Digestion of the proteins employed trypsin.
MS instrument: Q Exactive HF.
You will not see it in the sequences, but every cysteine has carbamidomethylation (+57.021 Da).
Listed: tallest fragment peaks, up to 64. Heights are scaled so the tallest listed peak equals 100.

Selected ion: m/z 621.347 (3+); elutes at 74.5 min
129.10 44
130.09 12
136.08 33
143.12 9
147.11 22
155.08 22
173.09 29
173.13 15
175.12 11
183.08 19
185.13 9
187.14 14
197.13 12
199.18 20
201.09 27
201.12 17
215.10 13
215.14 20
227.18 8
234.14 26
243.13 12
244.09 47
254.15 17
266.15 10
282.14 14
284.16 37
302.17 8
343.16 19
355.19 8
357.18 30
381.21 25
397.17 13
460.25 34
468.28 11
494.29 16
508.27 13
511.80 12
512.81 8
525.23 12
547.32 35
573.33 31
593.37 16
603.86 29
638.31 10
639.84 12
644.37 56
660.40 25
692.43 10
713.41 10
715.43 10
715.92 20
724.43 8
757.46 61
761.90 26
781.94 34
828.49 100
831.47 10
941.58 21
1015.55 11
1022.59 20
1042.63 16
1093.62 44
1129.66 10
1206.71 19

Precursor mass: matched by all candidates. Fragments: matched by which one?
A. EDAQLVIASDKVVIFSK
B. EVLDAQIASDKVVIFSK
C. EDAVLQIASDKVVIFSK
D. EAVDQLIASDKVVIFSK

(D)

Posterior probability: 0.99
Fragment ions: {"y1": 147.11, "y2": 234.14, "y3": 381.21, "y4": 494.29, "y5": 593.37, "y6": 692.43, "y8^2": 468.28, "y9": 1022.59, "y9^2": 511.80, "y10": 1093.62, "y10^2": 547.32, "y11": 1206.71, "y11^2": 603.86, "y12^2": 660.40, "y13^2": 724.43, "y14^2": 781.94, "y15^2": 831.47, "b2": 201.09, "y1-18": 129.10, "y1-17": 130.09, "y13-18^2": 715.43, "y13-17^2": 715.92, "b2-18": 183.08, "b3-18": 282.14, "b4-18": 397.17, "b5-18": 525.23, "b6-18": 638.31, "a2": 173.09, "int VDQ": 343.16, "int DQL": 357.18}
Likely co-fragmented peptide: LSTIALALGVER, 2+, precursor 621.87. Ions: y1 175.12, b2 201.12, y4 460.25, y5 573.33, y6 644.37, y7 757.46, y8 828.49, y9 941.58, y10 1042.63, y11 1129.66